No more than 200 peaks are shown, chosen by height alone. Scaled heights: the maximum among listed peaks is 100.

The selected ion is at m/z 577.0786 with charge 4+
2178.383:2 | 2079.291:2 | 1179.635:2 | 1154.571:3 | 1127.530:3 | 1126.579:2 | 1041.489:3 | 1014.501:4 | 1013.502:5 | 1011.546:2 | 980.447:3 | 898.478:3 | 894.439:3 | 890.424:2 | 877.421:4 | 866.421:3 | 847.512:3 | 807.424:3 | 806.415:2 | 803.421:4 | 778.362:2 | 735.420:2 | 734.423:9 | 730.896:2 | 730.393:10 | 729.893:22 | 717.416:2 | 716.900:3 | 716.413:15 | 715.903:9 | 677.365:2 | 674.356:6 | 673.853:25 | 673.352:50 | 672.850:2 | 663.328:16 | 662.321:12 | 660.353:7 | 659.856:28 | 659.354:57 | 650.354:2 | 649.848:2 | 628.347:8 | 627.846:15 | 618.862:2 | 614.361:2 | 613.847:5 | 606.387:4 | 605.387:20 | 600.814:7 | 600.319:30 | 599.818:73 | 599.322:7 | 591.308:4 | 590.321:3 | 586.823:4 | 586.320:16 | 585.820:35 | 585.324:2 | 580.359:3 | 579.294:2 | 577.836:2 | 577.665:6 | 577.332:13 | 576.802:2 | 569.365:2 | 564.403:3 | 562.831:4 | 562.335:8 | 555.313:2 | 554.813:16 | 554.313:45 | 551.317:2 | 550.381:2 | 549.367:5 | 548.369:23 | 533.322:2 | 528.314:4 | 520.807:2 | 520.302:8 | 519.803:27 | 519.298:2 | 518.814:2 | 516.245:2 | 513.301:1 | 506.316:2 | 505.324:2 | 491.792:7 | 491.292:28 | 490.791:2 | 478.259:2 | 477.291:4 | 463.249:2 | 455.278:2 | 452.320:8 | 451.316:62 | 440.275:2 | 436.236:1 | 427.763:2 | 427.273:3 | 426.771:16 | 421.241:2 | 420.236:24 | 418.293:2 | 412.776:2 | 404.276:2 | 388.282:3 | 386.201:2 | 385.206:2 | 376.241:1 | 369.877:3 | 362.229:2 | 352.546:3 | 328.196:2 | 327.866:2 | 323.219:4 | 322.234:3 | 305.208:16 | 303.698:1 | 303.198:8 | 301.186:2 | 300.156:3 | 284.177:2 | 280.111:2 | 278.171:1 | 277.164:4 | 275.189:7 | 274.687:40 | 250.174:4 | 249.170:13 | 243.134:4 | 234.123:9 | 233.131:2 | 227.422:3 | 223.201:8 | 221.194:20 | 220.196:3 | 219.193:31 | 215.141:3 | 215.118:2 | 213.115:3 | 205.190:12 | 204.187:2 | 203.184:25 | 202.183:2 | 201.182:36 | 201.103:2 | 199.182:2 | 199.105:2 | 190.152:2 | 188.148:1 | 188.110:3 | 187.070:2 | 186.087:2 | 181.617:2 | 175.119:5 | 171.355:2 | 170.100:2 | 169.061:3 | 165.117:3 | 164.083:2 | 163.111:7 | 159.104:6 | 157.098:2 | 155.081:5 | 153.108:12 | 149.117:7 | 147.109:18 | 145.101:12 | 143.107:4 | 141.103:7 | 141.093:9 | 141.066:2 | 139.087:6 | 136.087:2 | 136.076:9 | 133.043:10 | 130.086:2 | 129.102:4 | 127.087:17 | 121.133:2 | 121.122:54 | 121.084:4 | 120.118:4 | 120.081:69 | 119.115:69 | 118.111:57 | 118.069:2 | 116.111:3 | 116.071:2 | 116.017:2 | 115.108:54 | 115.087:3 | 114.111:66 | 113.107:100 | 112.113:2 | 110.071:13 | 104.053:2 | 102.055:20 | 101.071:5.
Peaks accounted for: 102.055 is E immonium | 113.107 is tag reporter | 114.111 is tag reporter | 115.108 is tag reporter | 116.111 is tag reporter | 118.111 is tag reporter | 119.115 is tag reporter | 120.118 is tag reporter | 121.122 is tag reporter | 133.043 is C(cam) immonium | 274.687 is y2^2 | 275.189 is y2^2+i | 300.156 is int. LEG | 303.198 is y3^2 | 303.698 is y3^2+i | 305.208 is tag ion | 420.236 is b1 | 421.241 is b1+i | 426.771 is b2^2 | 427.273 is b2^2+i | 451.316 is y1 | 452.320 is y1+i | 491.292 is b3^2 | 491.792 is b3^2+i | 519.803 is b4^2 | 520.302 is b4^2+i | 520.807 is b4^2+2i | 548.369 is y2 | 549.367 is y2+i | 591.308 is b5-NH3^2 | 599.818 is b5^2 | 600.319 is b5^2+i | 605.387 is y3 | 606.387 is y3+i | 673.352 is b6^2 | 673.853 is b6^2+i | 674.356 is b6^2+2i | 716.413 is y4-H2O | 717.416 is y4-H2O+i | 729.893 is b7^2 | 730.393 is b7^2+i | 730.896 is b7^2+2i | 734.423 is y4 | 735.420 is y4+i | 847.512 is y5
Possible peptides:
  (+304.21)-DK(+304.21)EGC(+57.02)FLLEGPK(+304.21) - 0.99
PTMs: an iTRAQ 8-plex tag on the N-terminus, an iTRAQ 8-plex tag on K2, carbamidomethylation on C5 and an iTRAQ 8-plex tag on K12; Cleavages seen: 11 of 11; Observed mass: 2304.285 Da; Order not shown by the fragments: none

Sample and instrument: The sample was obtained from Capra hircus. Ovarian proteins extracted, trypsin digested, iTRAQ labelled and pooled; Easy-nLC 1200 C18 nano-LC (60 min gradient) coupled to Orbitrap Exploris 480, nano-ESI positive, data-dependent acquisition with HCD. Conditions of this sample: strain: Anhui white goat; material: ovary; itraq mix: prepubertal and pubertal ovaries. The protein sample was treated with trypsin for digestion.